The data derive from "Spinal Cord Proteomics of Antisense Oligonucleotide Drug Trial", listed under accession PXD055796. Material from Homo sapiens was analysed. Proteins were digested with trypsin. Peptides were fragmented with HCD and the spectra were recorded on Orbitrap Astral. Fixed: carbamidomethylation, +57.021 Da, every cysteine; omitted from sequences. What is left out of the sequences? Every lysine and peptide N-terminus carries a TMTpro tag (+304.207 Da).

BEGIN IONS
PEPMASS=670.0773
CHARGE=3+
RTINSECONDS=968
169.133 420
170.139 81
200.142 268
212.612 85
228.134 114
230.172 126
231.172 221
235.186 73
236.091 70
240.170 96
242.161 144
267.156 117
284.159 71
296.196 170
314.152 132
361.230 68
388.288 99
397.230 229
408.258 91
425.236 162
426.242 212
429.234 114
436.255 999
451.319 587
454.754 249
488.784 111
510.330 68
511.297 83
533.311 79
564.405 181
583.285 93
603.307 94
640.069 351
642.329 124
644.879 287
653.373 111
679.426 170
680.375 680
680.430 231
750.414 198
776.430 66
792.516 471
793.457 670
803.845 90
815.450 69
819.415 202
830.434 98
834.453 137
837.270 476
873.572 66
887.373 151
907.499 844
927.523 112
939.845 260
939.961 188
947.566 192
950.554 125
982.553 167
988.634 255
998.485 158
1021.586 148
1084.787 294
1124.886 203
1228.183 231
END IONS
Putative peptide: MPFINIPVLDIK
Certainty: almost certain, 99%
Calculated monoisotopic mass: 2007.2088 Da; Precursor mass error: +0.6 ppm; Share of listed intensity explained: 39%; Cleavages seen: 10 of 11; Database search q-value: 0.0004; From protein: Reversion-inducing cysteine-rich protein with Kazal motifs (RECK, O95980); Neutral mass: 2007.210 Da; Residues the ladder does not order: P7-V8
Peak identities: 451.319 (y1+), 564.405 (y2+), 679.426 (y3+), 792.516 (y4+), 988.634 (y6+), 436.255 (b1+), 533.311 (b2+), 680.375 (b3+), 793.457 (b4+), 907.499 (b5+), 873.572 (y5-H2O+), 408.258 (a1+), 425.236 (int(PVLD))